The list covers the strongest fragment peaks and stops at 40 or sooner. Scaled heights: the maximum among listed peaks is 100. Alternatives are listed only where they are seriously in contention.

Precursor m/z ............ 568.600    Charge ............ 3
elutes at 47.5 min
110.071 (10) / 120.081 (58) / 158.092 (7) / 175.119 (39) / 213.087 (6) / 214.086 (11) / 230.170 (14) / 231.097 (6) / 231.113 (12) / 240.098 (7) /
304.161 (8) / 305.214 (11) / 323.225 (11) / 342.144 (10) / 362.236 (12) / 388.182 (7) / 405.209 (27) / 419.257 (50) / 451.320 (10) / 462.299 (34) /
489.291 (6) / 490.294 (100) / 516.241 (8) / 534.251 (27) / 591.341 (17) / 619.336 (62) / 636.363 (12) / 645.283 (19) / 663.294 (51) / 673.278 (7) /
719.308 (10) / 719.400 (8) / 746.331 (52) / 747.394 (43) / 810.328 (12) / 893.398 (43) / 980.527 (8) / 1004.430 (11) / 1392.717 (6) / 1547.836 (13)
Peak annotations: 175.119 y1 | 304.161 y2 | 405.209 y3 | 534.251 y4 | 663.294 y5 | 810.328 y6 | 362.236 b1 | 419.257 b2 | 490.294 b3 | 619.336 b4 | 747.394 b5 | 158.092 y1-NH3 | 388.182 y3-NH3 | 516.241 y4-H2O | 645.283 y5-H2O | 746.331 y6-CH4SO | 893.398 y7-CH4SO | 462.299 a3 | 591.341 a4 | 719.400 a5 | 213.087 internal ET-H2O | 231.097 internal ET | 120.081 imm(F) | 305.214 tag ion
Top candidate: [TMTpro]-GGAEQFM[Oxidation]EETER
Match confidence: 99%
Other candidates: none found
Molecular formula: C64[13C]7H111N17[15N]2O27S
Monoisotopic mass: 1702.7793 Da
Protein: T-complex protein 1 subunit eta (Cct7, P80313)
Protein positions: 376-387
Precursor neutral mass: 1702.778 Da
Residues whose order the peaks leave open: none

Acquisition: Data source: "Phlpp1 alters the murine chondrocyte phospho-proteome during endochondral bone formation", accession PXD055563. Derived from Mus musculus. Sample conditions: material: chondrocytes; extract: total protein (unenriched); fraction: 06. enzyme=trypsin. Mass spectrometer: Orbitrap Fusion Lumos.